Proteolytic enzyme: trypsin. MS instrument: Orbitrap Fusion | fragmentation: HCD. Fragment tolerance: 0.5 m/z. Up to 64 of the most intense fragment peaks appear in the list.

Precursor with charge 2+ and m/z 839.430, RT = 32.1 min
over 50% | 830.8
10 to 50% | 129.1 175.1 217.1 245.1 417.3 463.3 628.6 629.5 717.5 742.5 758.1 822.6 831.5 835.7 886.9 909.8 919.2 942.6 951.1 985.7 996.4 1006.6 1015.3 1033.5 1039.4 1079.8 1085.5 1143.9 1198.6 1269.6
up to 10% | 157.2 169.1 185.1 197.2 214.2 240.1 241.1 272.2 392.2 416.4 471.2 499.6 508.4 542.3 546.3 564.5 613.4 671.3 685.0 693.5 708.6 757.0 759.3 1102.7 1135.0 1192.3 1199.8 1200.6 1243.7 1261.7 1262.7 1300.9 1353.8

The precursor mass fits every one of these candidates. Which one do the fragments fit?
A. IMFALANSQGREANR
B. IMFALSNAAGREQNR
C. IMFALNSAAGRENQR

Answer: B
Counting the matched b and y ions gives 8 for A, 14 for B and 12 for C.

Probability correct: 99%
Fragment matches:
- y1-18, 157.2
- y1, 175.1
- a2, 217.1
- b2, 245.1
- y2-17, 272.2
- b3, 392.2
- y3, 417.3
- b4, 463.3
- y9^2, 508.4
- y4, 546.3
- y13^2, 717.5
- precursor-18^2, 830.8
- y9, 1015.3
- y10-17, 1085.5
- y10, 1102.7
- y11-17, 1198.6
- y11-17 iso1, 1199.8
- b12-18, 1243.7
- b12, 1261.7
- y12-17, 1269.6